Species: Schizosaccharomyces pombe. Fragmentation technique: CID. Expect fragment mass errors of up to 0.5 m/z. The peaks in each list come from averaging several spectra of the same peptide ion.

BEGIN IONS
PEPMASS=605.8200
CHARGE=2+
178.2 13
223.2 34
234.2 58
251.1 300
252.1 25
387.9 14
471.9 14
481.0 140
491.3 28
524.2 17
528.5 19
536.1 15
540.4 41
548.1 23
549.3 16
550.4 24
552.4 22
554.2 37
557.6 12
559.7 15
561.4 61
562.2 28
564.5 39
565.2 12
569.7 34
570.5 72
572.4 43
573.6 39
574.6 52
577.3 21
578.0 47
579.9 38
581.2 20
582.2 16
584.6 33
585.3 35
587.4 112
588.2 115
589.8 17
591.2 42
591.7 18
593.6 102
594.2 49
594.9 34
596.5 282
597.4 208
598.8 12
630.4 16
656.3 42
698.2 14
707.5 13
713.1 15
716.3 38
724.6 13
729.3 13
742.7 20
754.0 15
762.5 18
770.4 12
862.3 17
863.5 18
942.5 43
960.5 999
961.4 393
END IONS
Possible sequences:
1. LHPTFQNPTR, probability 99%
Molecular formula: C54H83N17O15; Theoretical neutral mass: 1209.6255 Da; Share of listed intensity explained: 53%; From protein: Transcription initiation factor TFIID subunit 14 (tfg3, O94436); Position in protein: 61-70; Organism: Schizosaccharomyces pombe; Stretches of unproven order: L1-H2, P3-F5, Q6-R10
Ions assigned: {"960.5": "y8", "481.0": "y8^2", "251.1": "b2", "596.5": "b5", "942.5": "y8-H2O", "223.2": "a2", "961.4": "y8 iso1"}